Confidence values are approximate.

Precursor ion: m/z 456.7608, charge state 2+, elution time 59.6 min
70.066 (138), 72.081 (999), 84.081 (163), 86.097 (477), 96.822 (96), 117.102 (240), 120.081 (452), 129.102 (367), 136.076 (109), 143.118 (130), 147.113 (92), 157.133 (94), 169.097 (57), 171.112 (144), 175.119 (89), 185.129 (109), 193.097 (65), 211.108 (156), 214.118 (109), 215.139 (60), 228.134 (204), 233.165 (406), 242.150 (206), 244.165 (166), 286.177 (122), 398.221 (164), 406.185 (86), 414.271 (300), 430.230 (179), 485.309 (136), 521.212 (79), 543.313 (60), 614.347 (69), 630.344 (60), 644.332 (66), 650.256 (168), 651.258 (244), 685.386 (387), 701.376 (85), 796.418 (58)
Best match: VQAEAPGLK (very high)
Mods: none | Formula: C40H69N11O13 | Cleavages seen: 5 of 8 | Residues whose order the peaks leave open: V1-Q2, P6-L8
Peak labels: 70.066 -> immonium P, 72.081 -> immonium V, 84.081 -> immonium K-NH3, 86.097 -> immonium L/I, 129.102 -> y1-H2O, 143.118 -> internal GL-CO, 147.113 -> y1, 169.097 -> internal AP, 171.112 -> internal GL, 211.108 -> b2-NH3, 228.134 -> b2, 398.221 -> y8-H2O++, 414.271 -> y4, 485.309 -> y5, 614.347 -> y6, 685.386 -> y7, 796.418 -> y8-NH3

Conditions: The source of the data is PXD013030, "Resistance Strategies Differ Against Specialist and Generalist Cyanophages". The sample: organism: Synechococcus; treatment: uninfected. The proteins were cleaved with trypsin. Fragmentation by HCD; spectra measured on Q Exactive.